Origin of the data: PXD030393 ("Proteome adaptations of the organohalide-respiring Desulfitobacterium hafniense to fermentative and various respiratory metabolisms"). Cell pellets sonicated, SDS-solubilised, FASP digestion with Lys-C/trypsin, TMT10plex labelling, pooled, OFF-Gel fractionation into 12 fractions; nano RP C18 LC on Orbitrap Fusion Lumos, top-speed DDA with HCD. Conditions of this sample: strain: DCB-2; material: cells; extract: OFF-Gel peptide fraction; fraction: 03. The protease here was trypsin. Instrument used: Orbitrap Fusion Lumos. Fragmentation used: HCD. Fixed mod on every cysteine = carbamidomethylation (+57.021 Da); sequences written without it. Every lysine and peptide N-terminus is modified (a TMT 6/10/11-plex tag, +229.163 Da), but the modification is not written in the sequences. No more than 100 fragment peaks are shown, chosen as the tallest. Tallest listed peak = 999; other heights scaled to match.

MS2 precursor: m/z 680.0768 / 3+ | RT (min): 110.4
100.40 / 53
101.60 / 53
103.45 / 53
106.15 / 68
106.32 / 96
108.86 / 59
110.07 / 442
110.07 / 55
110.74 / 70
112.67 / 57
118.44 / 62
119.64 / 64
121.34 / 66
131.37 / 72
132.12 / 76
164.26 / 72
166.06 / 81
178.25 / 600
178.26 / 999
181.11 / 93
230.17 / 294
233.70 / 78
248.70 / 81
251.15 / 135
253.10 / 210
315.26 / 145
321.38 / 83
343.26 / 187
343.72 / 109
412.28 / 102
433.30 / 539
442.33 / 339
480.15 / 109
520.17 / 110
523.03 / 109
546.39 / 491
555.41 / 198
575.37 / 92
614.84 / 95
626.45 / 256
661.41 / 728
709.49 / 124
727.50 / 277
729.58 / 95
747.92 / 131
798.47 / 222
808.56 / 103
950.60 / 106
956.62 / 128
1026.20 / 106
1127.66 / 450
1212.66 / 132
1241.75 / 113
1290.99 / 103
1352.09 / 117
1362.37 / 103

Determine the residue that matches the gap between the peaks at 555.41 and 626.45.
The difference is 71.04, which corresponds to alanine (A), residue mass 71.04.

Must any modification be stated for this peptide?
No, none to report.

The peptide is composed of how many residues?
Its length is 15 residues.

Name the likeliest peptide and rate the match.
IVLATVEGDLHDIGK, confident

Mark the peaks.
661.41  y4
433.30  y2
546.39  y3
1127.66  b9
110.07  H immonium
442.33  b2
230.17  intact tag
727.50  b5
626.45  b4
798.47  y5
253.10  int. HD
555.41  b3
343.26  b1
315.26  a1
251.15  int. LH
1212.66  y9
709.49  b5-18
808.56  b6-18

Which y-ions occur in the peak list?
y2, y3, y4, y5 and y9.